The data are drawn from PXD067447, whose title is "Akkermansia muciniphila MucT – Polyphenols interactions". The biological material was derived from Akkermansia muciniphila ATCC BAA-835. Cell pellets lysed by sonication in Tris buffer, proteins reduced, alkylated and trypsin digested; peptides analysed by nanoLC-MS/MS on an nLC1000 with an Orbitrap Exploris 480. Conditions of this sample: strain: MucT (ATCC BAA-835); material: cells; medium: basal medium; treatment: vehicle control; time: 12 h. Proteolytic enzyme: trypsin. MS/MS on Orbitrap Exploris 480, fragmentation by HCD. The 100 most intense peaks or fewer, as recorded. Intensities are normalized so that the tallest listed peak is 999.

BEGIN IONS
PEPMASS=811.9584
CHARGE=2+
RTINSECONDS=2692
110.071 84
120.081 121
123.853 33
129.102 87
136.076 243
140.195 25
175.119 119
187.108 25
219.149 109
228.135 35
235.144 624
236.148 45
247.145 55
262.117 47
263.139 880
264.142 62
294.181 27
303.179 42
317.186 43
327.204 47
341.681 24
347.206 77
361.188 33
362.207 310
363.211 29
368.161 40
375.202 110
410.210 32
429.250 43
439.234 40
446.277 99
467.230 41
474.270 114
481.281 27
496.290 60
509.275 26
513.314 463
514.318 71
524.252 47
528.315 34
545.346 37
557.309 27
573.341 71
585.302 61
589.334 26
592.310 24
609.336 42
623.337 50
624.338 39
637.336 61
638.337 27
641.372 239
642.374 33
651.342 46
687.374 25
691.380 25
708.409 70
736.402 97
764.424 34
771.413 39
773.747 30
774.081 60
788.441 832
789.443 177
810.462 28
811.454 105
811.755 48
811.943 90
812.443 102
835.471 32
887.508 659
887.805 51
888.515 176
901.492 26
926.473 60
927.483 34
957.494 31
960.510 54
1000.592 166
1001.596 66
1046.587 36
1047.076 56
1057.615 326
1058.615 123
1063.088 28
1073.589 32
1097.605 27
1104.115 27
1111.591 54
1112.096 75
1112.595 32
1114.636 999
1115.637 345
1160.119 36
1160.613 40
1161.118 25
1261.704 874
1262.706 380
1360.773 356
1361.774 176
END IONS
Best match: YVVFGGLVFQPIQR [99%]
Calculated monoisotopic mass: 1621.8980 Da
Error: +2.6 ppm
Matched intensity: 79%
Backbone bonds with an ion: 11 of 13
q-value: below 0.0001
Protein's organism: Akkermansia muciniphila
Order not shown by the fragments: Y1-V2, P11-I12
Interpreted peaks: 175.119 -> y1, 303.179 -> y2, 513.314 -> y4, 641.372 -> y5, 788.441 -> y6, 887.508 -> y7, 1000.592 -> y8, 1057.615 -> y9, 1114.636 -> y10, 1261.704 -> y11, 1360.773 -> y12, 263.139 -> b2, 362.207 -> b3, 509.275 -> b4, 736.402 -> b7, 835.471 -> b8, 496.290 -> y4-NH3, 771.413 -> y6-NH3, 1097.605 -> y10-NH3, 235.144 -> a2, 481.281 -> a4, 708.409 -> a7, 219.149 -> int. VF-CO, 228.135 -> int. GGL, 247.145 -> int. VF, 262.117 -> int. FGG, 327.204 -> int. GGLV, 361.188 -> int. VFGG, 375.202 -> int. VFQ, 120.081 -> imm F, 136.076 -> imm Y, 236.148 -> a2+i, 264.142 -> b2+i, 363.211 -> b3+i, 514.318 -> y4+i, 642.374 -> y5+i, 789.443 -> y6+i, 888.515 -> y7+i, 1001.596 -> y8+i, 1058.615 -> y9+i, 1115.637 -> y10+i, 1262.706 -> y11+i, 1361.774 -> y12+i